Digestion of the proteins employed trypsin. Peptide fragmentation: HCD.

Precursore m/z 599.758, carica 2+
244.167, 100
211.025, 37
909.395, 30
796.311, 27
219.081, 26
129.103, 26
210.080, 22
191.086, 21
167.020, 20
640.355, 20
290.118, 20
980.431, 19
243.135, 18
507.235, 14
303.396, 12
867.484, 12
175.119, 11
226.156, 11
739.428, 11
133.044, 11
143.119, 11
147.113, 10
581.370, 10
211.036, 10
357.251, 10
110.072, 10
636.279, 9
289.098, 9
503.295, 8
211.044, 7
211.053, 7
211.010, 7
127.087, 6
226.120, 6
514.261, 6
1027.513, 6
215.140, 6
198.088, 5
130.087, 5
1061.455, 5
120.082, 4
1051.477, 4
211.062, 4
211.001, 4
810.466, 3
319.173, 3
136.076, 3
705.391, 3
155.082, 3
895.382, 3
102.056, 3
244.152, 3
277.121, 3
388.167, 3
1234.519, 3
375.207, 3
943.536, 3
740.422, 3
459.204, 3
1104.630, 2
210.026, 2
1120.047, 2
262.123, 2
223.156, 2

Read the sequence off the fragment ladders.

Precursor at m/z 599.758 and 2+, hence neutral mass 1197.501 Da.

y ladder, starting at 19.018 for water plus a proton, read from the C-terminus:
y1 175.119: +156.101 = R
y3 319.173: +144.054 = a gap that could be G + S
y5 507.235: +188.062 = a gap that could be G + M, or S + T
y6 636.279: +129.044 = E
y7 796.311: +160.032 = C(+57.02)
y8 909.395: +113.084 = L/I
y9 980.431: +71.036 = A
y10 1051.477: +71.046 = A
End of the y ladder to MH+: 147.03 = M(+15.99)

The b-ion series, read from the N-terminus, with a start of 1.007 (one proton):
b2 219.081: +218.074 = a gap that could be A + M(+15.99), or M + S
b3 290.118: +71.037 = A

These steps get as far as M[Oxidation]AALC[Carbamidomethyl]E[gap 188.062][gap 144.054]R, leaving the gaps open. L stands for leucine or isoleucine, which have the same mass.

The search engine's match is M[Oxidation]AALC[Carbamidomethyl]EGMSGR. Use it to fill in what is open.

The gap of 188.062 is GM, calculated 188.062.
The gap of 144.054 is SG, calculated 144.053.
Total: 1197.494 Da calculated, 1197.501 Da from the precursor.

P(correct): 99%
Fragment assignments:
mz,ion
102.06,imm E
133.04,imm C(cam)
155.08,b2-CH4SO+
175.12,y1+
191.09,a2+
219.08,b2+
226.12,b3-CH4SO+
262.12,a3+
290.12,b3+
319.17,y3+
507.24,y5+
636.28,y6+
796.31,y7+
909.40,y8+
980.43,y9+
1051.48,y10+
Probable co-eluting peptide: GLC[Carbamidomethyl]GAVHTGVAR (2+, m/z 599.31): b4+ 388.17, b5+ 459.20, y5+ 503.30, y6+ 640.36, y7+ 739.43, y8+ 810.47, y9+ 867.48, y10+ 1027.51